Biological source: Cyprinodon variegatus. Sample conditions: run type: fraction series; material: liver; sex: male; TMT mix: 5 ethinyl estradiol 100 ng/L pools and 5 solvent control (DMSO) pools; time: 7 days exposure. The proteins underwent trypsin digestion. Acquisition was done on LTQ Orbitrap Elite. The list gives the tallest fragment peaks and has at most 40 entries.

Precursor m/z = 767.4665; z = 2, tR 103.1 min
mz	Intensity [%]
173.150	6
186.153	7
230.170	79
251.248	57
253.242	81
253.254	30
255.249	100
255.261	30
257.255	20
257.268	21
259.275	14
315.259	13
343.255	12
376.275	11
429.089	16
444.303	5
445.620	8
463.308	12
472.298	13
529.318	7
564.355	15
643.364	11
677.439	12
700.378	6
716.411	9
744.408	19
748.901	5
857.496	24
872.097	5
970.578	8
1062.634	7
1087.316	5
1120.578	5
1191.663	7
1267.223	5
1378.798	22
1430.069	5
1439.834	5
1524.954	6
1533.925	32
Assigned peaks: 376.275 -> y1+ +K(tmt), 463.308 -> y2+ +S, 564.355 -> y3+ +T, 677.439 -> y4+ +I, 1062.634 -> y8+, 343.255 -> b1+ +(tmt)-I, 472.298 -> b2+ +E, 529.318 -> b3+ +G, 643.364 -> b4+ +N, 744.408 -> b5+ +T, 857.496 -> b6+ +L, 970.578 -> b7+ +I, 315.259 -> a1+, 444.303 -> a2+, 716.411 -> a5+, 1533.925 -> precursor+, 230.170 -> cleaved tag
Peptide matches:
* (tmt)-IEGNTLITSK(tmt)	very strong, 99%
Mods: a TMT 6/10/11-plex tag on the N-terminus and a TMT 6/10/11-plex tag on K10
Monoisotopic mass: 1532.9180 Da
Bonds covered: 9 of 9
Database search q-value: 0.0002
Protein's organism: Cyprinodon variegatus
Precursor neutral mass: 1532.918 Da
Stretches of unproven order: none